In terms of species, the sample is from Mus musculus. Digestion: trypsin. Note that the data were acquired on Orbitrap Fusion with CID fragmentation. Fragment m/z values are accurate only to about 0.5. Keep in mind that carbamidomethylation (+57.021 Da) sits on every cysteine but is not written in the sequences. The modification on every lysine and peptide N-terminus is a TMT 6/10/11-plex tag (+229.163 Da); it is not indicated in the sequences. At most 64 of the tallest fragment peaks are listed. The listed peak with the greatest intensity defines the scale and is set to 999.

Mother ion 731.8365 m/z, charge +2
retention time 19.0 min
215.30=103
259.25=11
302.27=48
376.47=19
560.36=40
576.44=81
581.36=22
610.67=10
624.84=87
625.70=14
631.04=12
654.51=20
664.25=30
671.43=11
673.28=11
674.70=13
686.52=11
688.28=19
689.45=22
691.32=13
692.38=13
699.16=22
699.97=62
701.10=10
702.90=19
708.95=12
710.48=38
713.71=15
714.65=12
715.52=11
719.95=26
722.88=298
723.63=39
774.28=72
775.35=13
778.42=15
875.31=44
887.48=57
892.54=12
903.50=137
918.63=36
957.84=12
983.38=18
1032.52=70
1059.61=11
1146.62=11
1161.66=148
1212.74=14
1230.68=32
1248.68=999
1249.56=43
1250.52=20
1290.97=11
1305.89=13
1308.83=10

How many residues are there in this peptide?
Its length is 12 residues.

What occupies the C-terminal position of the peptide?
Valine, written V.

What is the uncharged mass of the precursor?
From (m/z − 1.00728) × 2 we get 1461.658 Da.

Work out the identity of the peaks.
215.30: y2 | 302.27: y3 | 560.36: y5 | 689.45: y6 | 887.48: y8 | 576.44: b4 | 903.50: b7 | 1032.52: b8 | 1161.66: b9 | 1248.68: b10 | 1230.68: b10-H2O | 722.88: parent-H2O++ | 1249.56: b10 M+1

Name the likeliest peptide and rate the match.
- SSGDPTEEESPV [99%]

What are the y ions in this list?
y2, y3, y5, y6 and y8.

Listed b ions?
b4, b7, b8, b9 and b10.

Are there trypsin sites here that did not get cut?
None were missed.

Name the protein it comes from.
Monocarboxylate transporter 1 (Slc16a1, P53986), residues 482 to 493.